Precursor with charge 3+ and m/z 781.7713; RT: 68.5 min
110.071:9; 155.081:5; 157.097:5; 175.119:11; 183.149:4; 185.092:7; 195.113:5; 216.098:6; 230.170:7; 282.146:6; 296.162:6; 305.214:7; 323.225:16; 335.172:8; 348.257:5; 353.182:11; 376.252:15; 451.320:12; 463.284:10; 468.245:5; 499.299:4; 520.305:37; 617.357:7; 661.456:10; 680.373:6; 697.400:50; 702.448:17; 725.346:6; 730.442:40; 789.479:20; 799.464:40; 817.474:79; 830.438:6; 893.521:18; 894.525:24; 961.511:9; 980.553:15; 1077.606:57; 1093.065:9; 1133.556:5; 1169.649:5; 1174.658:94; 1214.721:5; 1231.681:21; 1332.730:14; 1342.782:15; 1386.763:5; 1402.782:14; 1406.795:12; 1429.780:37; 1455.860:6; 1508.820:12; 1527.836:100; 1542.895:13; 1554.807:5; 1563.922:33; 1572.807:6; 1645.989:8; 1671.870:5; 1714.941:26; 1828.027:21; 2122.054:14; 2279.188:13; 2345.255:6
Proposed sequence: (+304.21)-ASGPLSPPTGPPSPVPTGPAVR - secure
Mods: a TMTpro tag on the N-terminus
Chemical formula: C99[13C]7H172N26[15N]2O31
Theoretical neutral mass: 2342.2919 Da
Precursor error: +0.1 ppm
Intensity explained: 60%
Backbone bonds with an ion: 16 of 21
Source protein: Tuberin (Tsc2, P49816)
Location: 659-680
Species: Rattus norvegicus
Measured neutral mass: 2342.292 Da
Annotated peaks:
110.071:9 ?; 155.081:5 internal GP; 157.097:5 internal SP-CO; 175.119:11 y1; 183.149:4 ?; 185.092:7 internal SP; 195.113:5 internal PP; 216.098:6 ?; 230.170:7 ?; 282.146:6 internal SPP; 296.162:6 internal PPT; 305.214:7 whole tag; 323.225:16 ?; 335.172:8 ?; 348.257:5 a1; 353.182:11 internal PPTG; 376.252:15 b1; 451.320:12 ?; 463.284:10 b2; 468.245:5 ?; 499.299:4 y5; 520.305:37 b3; 617.357:7 b4; 661.456:10 ?; 680.373:6 y7-NH3; 697.400:50 y7; 702.448:17 a5; 725.346:6 ?; 730.442:40 b5; 789.479:20 a6; 799.464:40 b6-H2O; 817.474:79 b6; 830.438:6 ?; 893.521:18 y9; 894.525:24 ?; 961.511:9 ?; 980.553:15 y10; 1077.606:57 y11; 1093.065:9 ?; 1133.556:5 ?; 1169.649:5 b10; 1174.658:94 y12; 1214.721:5 ?; 1231.681:21 y13; 1332.730:14 y14; 1342.782:15 ?; 1386.763:5 ?; 1402.782:14 ?; 1406.795:12 ?; 1429.780:37 y15; 1455.860:6 ?; 1508.820:12 y16-H2O; 1527.836:100 ?; 1542.895:13 ?; 1554.807:5 ?; 1563.922:33 ?; 1572.807:6 ?; 1645.989:8 ?; 1671.870:5 ?; 1714.941:26 ?; 1828.027:21 ?; 2122.054:14 ?; 2279.188:13 ?; 2345.255:6 ?

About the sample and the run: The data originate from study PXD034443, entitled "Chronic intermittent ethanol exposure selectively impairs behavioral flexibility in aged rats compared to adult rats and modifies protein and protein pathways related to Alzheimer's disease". The sample analysed here came from Rattus norvegicus. Conditions of this sample: material: hippocampus; time: aged (70 weeks old at start); tmt mix: ethanol gavage and water gavage rats; fraction: 6. Proteins were digested with trypsin. Mass spectrometer used: Q Exactive HF.